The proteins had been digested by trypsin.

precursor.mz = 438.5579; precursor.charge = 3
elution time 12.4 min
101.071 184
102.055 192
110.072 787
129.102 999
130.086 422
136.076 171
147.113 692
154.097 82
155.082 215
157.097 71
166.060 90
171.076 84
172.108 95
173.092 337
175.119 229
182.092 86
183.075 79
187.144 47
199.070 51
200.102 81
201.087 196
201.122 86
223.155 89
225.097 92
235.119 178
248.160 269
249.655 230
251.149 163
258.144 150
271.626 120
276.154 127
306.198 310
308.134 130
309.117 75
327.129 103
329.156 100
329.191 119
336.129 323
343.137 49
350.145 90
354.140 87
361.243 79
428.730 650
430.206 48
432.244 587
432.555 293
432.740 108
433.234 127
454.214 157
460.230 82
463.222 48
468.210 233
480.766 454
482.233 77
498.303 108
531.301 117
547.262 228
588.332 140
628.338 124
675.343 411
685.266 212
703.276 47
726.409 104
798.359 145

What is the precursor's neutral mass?
The m/z less the proton mass (1.00728), all multiplied by 3, is 1312.652 Da.

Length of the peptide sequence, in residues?
It contains 11 residues.

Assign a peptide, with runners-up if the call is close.
#1 ESHPHDIHITK | very high, 99%

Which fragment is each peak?
147.113 (y1); 248.160 (y2); 361.243 (y3); 498.303 (y4); 249.655 (y4++); 306.198 (y5++); 726.409 (y6); 432.244 (y7++); 480.766 (y8++); 354.140 (b3); 703.276 (b6); 129.102 (y1-H2O); 130.086 (y1-NH3); 199.070 (b2-H2O); 336.129 (b3-H2O); 685.266 (b6-H2O); 343.137 (b6-H2O++); 798.359 (b7-H2O); 468.210 (b8-H2O++); 102.055 (a1); 432.555 (precursor-H2O+++); 223.155 (int IH-CO); 225.097 (int SH); 235.119 (int HP); 251.149 (int IH); 350.145 (int PHD); 110.072 (immonium H)

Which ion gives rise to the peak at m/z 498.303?
m/z 498.303, ion y4, the last 4 residues (HITK), charge 1+.